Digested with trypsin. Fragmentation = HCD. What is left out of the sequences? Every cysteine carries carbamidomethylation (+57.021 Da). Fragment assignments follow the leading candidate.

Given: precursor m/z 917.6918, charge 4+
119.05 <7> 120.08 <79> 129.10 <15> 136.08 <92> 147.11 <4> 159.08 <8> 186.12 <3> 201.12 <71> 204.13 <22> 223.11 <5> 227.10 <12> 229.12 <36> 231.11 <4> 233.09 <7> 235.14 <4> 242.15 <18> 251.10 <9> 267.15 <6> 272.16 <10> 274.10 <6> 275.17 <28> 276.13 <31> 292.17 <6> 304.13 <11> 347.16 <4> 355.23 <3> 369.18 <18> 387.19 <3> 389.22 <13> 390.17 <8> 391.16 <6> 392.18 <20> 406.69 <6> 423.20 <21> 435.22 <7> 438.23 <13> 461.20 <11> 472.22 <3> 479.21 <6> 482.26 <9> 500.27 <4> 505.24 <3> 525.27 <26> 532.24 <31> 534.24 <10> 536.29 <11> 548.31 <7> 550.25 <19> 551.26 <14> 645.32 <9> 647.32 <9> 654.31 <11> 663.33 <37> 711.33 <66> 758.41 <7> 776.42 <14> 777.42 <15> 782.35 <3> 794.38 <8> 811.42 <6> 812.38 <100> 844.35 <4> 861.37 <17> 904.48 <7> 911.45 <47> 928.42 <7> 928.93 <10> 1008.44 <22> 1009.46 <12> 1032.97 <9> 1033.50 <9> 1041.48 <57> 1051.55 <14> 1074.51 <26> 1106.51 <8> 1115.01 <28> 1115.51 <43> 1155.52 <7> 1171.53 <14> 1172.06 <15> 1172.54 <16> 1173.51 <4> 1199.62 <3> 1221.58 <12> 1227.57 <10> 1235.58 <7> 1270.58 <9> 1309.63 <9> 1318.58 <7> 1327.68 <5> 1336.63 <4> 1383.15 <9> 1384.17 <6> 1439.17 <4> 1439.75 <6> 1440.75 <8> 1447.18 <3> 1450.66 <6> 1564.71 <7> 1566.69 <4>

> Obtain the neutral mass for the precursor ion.
3666.738 Da [(m/z − 1.00728) × 4].

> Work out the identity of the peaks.
- y1 +K, 147.11
- y2 +G, 204.13
- y3 +A, 275.17
- y4 +Y, 438.23
- y5 +S, 525.27
- y6 +E, 654.31
- y7 +G, 711.33
- y8 +T, 812.38
- y8 2+, 406.69
- y9 +V, 911.45
- y10 +Y, 1074.51
- y11 +F, 1221.58
- y13 +ND, 1450.66
- y14 +N, 1564.71
- y16 2+ +YK, 928.42
- y18 2+ +PE, 1041.48
- y19 2+ +F, 1115.01
- y21 2+ +QI, 1235.58
- b2 +DL, 229.12
- b3 +Y, 392.18
- b4 +S, 479.21
- b5 +A, 550.25
- b6 +L, 663.33
- b7 +I, 776.42
- b8 +Q, 904.48
- b9 +F, 1051.55
- b12 +FQI, 1439.75
- y1-H2O, 129.10
- y2-H2O, 186.12
- y7-H2O 2+, 347.16
- y8-H2O, 794.38
- y12-H2O, 1318.58
- y18-NH3 2+, 1032.97
- y19-NH3 2+, 1106.51
- b4-H2O, 461.20
- b5-H2O, 532.24
- b6-H2O, 645.32
- b7-H2O, 758.41
- b11-NH3, 1309.63
- a2, 201.12
- int(SA), 159.08
- int(YS-CO), 223.11
- int(PE), 227.10
- int(YS-H2O), 233.09
- int(IQ), 242.15
- int(YS), 251.10
- int(SAL), 272.16
- int(GES), 274.10
- int(QF), 276.13
- int(YK), 292.17
- int(LIQ), 355.23
- int(VTGE), 387.19
- int(IQF), 389.22
- int(PEY), 390.17
- int(QFF), 423.20
- int(LYSA), 435.22
- int(KNND), 472.22
- int(QFFQ), 551.26
- Imm-F, 120.08
- Imm-Y, 136.08
- y16 2+ iso1, 928.93
- y19 2+ iso1, 1115.51
- b12 iso1, 1440.75

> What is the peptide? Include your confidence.
DLYSALIQFFQIFPEYKNNDFYVTGESYAGK
Match probability: 99%
Other contenders: nothing close

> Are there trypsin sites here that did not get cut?
missed=1; after K17.

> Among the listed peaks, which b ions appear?
b2, b3, b4, b5, b6, b7, b8, b9 and b12.

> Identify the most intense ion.
Peak at m/z 812.38, assigned y8: the last 8 residues (TGESYAGK), charge 1+.

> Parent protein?
Probable serine carboxypeptidase CPVL (CPVL, Q9H3G5), residues 178 to 208.